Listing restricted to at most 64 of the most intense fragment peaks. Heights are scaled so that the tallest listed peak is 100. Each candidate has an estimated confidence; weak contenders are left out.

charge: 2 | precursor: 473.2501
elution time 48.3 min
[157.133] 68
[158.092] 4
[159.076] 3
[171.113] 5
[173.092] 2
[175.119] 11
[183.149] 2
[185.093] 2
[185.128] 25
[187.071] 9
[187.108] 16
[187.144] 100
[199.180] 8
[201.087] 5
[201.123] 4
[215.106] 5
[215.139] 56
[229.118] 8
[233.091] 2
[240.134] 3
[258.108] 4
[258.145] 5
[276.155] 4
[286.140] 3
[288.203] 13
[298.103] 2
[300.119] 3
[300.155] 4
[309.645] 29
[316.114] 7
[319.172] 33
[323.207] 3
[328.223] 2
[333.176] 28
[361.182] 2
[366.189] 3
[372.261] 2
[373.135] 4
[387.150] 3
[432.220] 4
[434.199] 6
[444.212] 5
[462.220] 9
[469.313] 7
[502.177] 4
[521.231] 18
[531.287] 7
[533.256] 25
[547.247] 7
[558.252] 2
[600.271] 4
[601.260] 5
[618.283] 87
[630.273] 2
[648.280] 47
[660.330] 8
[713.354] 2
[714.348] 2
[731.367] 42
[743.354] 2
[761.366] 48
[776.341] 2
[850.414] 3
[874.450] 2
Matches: {"TILPSDSGR": 0.90}
Mods: none | Elemental formula: C39H68N12O15 | Monoisotopic mass: 944.4927 Da | Matched intensity: 49% | Cleavages seen: 6 of 8 | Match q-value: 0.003 | Organism: Ruegeria pomeroyi | Precursor neutral mass: 944.486 Da | Residues the ladder does not order: T1-I2, S7-G8
Fragment annotation:
158.09 y(1)-NH3
175.12 y(1)
185.09 int PS
187.14 a(2)
215.14 b(2)
300.12 int PSD
309.65 y(6) 2+
319.17 y(3)
328.22 b(3)
366.19 y(7) 2+
387.15 int PSDS
434.20 y(4)
521.23 y(5)
600.27 y(6)-H2O
601.26 y(6)-NH3
618.28 y(6)
713.35 y(7)-H2O
714.35 y(7)-NH3
731.37 y(7)
Looks chimeric with: DVAEGLGER, charge 2, m/z 473.23; its peaks: b(3) 286.14, y(3) 361.18, y(5) 531.29, y(6) 660.33

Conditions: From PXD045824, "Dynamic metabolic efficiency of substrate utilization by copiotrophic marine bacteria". Species listed for the study: Alteromonas macleodii and Ruegeria pomeroyi DSS-3. Experimental condition: strain: DSS-3; material: cells; medium: acetate. Proteins were digested with trypsin. MS instrument: Orbitrap Fusion.